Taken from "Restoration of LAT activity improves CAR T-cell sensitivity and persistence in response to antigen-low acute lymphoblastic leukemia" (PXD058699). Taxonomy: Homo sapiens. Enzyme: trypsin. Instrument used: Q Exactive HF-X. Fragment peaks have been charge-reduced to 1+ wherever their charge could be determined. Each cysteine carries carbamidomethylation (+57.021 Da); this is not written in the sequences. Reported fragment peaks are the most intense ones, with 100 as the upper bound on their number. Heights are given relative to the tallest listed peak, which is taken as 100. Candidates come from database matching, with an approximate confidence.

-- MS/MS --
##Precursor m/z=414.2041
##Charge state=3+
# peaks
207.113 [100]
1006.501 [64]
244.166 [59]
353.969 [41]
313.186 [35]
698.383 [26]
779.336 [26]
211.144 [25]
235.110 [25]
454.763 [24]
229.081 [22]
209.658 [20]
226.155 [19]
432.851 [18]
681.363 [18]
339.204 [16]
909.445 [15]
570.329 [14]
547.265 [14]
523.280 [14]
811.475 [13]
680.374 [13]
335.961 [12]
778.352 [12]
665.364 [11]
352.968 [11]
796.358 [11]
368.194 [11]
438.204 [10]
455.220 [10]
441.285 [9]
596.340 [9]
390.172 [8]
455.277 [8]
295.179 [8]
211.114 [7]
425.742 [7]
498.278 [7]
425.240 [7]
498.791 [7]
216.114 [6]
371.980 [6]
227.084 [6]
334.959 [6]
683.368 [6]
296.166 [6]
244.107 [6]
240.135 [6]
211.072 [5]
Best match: FSPIQEKS[+79.9663]PK
Estimated probability: 99%
PTMs: phosphorylation on S8 | Molecular formula: C53H86N13O19P | Calculated mass: 1239.5901 Da | Share of listed intensity explained: 64% | Protein: Mitotic checkpoint serine/threonine-protein kinase BUB1 (BUB1, O43683) | Taxon: Homo sapiens
Identified fragments: y2 = 244.166; y6 = 796.358; y7 = 909.445; y7^2+ = 455.220; y8 = 1006.501; y9^2+ = 547.265; b2 = 235.110; y2-H2O = 226.155; y3-H3PO4 = 313.186; y4-H3PO4 = 441.285; y5-H3PO4 = 570.329; y6-H3PO4 = 698.383; y6-H2O = 778.352; y6-NH3 = 779.336; y6-NH3^2+ = 390.172; y7-H3PO4 = 811.475; y8-H3PO4^2+ = 454.763; y9-H3PO4^2+ = 498.278; a2 = 207.113; internal PI = 211.144; internal PIQ = 339.204; internal PIQEK = 596.340